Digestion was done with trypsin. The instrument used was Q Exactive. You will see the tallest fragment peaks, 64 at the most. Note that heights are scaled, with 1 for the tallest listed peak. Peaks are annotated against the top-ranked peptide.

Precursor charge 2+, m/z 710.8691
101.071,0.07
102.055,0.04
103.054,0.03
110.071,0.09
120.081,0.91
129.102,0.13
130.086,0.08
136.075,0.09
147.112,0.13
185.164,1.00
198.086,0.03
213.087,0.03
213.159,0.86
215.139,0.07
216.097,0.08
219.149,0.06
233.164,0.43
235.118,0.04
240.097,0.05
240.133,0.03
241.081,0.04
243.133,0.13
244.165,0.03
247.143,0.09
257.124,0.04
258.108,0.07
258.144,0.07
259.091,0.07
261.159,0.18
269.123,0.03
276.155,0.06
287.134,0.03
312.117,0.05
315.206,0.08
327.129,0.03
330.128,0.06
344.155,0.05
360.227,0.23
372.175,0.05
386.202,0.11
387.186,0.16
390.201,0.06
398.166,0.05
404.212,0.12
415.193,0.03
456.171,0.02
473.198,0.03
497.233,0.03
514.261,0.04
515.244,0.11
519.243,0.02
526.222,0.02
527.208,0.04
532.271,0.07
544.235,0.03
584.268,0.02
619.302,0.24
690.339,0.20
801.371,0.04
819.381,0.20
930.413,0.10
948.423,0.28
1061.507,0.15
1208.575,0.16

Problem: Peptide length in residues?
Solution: 12 amino acid residues.

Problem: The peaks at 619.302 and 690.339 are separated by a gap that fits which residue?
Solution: The spacing of 71.037 matches alanine (A), whose residue mass is 71.037.

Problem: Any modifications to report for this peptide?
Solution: Modifications to report: none.

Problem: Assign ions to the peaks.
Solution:
mz,ion
147.112,y1
276.155,y2
404.212,y3
532.271,y4
619.302,y5
690.339,y6
819.381,y7
948.423,y8
1061.507,y9
1208.575,y10
213.159,b2
360.227,b3
129.102,y1-H2O
130.086,y1-NH3
258.144,y2-H2O
386.202,y3-H2O
387.186,y3-NH3
514.261,y4-H2O
515.244,y4-NH3
801.371,y7-H2O
930.413,y8-H2O
185.164,a2
198.086,internal-SQ-H2O
215.139,internal-LE-CO
216.097,internal-SQ
219.149,internal-VF-CO
233.164,internal-FL-CO
240.097,internal-QE-H2O
241.081,internal-EE-H2O
243.133,internal-LE
247.143,internal-VF
257.124,internal-QQ
258.108,internal-QE
259.091,internal-EE
261.159,internal-FL
269.123,internal-ASQ-H2O
287.134,internal-ASQ
312.117,internal-EEA-H2O
330.128,internal-EEA
344.155,internal-SQQ
372.175,internal-LEE
390.201,internal-FLE
415.193,internal-ASQQ
473.198,internal-SQQE
519.243,internal-FLEE
101.071,immonium Q
102.055,immonium E
120.081,immonium F

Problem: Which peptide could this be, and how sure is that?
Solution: IVFLEEASQQEK, confident

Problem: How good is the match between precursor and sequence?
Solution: Compared with the calculated m/z (710.8696), the error amounts to -0.6 ppm.

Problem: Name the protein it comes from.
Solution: Guanine deaminase (GDA, A0A9L0RZV4), residues 42 to 53.

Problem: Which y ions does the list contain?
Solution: y1, y2, y3, y4, y5, y6, y7, y8, y9 and y10.